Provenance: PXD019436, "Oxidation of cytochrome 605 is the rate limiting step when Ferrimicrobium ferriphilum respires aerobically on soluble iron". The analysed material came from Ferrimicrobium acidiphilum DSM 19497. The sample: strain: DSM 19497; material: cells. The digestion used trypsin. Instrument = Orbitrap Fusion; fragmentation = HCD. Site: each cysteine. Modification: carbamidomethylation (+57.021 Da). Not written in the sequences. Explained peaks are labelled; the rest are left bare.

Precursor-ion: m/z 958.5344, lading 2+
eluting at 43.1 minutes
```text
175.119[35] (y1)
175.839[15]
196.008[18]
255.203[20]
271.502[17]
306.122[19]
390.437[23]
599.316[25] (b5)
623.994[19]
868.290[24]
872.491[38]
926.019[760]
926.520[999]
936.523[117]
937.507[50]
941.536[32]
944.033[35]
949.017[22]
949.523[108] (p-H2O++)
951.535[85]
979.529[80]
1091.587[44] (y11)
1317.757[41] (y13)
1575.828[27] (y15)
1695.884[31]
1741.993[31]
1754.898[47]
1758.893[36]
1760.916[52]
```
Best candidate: AIREEIITSAMAAATLVR, probability 0.90
Formula: C82H146N24O26S | Error: -1.0 ppm | Explained intensity: 10% | Bonds covered: 4 of 17 | Protein: Putative hydrolase YutF (yutF, A0A0D8FXI2) | Residues: 60-77 | Species: Ferrimicrobium acidiphilum | Order taken from the database: A1-R3, T8-V17